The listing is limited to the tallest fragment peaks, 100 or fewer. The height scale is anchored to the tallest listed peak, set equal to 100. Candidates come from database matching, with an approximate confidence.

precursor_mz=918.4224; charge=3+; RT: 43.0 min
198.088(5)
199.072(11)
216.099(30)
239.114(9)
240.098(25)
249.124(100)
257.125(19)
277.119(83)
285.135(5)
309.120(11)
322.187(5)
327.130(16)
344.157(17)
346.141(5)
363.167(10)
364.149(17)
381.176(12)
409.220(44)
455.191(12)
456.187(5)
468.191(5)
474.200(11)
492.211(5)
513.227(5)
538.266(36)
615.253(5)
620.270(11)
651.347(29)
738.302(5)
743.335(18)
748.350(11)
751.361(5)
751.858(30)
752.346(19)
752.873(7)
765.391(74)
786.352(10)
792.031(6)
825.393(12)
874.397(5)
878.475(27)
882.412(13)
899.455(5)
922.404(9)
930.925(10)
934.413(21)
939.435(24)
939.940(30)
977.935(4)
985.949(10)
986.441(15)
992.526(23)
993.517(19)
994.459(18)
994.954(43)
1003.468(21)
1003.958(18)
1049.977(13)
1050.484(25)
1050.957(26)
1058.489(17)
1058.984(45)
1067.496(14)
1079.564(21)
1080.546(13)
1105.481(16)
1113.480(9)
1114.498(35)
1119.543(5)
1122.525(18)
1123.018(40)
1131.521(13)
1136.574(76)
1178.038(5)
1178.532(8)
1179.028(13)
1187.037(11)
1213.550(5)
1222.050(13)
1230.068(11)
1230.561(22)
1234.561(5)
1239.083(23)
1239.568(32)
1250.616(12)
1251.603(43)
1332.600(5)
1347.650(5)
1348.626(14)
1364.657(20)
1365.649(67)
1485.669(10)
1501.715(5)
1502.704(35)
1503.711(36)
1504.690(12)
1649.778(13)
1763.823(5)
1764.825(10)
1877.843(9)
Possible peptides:
1. FESQQQQNNFHNN(deam)GSNINLESFR [probable]
2. FESQQQQNNFHN(deam)NGSNINLESFR [outside chance]
Formula: C116H169N37O42
Error: +8.3 ppm
Matched intensity: 71%
Bonds covered: 20 of 22
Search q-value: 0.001
Taxon: Dictyostelium discoideum
Fragment annotation (best match): {"y2+": 322.19, "y3+": 409.22, "y4+": 538.27, "y5+": 651.35, "y6+": 765.39, "y7+": 878.48, "y8+": 992.53, "y9+": 1079.56, "y10+": 1136.57, "y11+": 1251.60, "y12+": 1365.65, "y13+": 1502.70, "y13++": 751.86, "y14+": 1649.78, "y14++": 825.39, "y15+": 1763.82, "y15++": 882.41, "y16+": 1877.84, "y16++": 939.44, "y17++": 1003.47, "y18++": 1067.50, "y19++": 1131.52, "y21++": 1239.08, "b2+": 277.12, "b3+": 364.15, "b4+": 492.21, "b5+": 620.27, "y10-NH3+": 1119.54, "y11-NH3+": 1234.56, "y12-H2O+": 1347.65, "y12-NH3+": 1348.63, "y13-NH3+": 1485.67, "y13-NH3++": 743.34, "y16-NH3++": 930.93, "y17-H2O++": 994.46, "y17-NH3++": 994.95, "y18-H2O++": 1058.49, "y18-NH3++": 1058.98, "y19-H2O++": 1122.53, "y19-NH3++": 1123.02, "y20-NH3++": 1187.04, "y21-H2O++": 1230.07, "y21-NH3++": 1230.56, "b3-H2O+": 346.14, "b4-H2O+": 474.20, "a2+": 249.12, "internal-SQ-H2O": 198.09, "internal-SQ": 216.10, "internal-QQ": 257.13, "internal-FH": 285.14, "internal-SQQ": 344.16, "internal-NNFH": 513.23, "y16++ iso1": 939.94, "y13+ iso1": 1503.71, "y15+ iso1": 1764.83}

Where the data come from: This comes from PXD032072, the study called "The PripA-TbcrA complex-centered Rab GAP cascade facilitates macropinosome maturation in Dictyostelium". Organism of origin: Dictyostelium discoideum. The protease here was trypsin. Fragmentation was carried out by HCD, with Q Exactive as the instrument.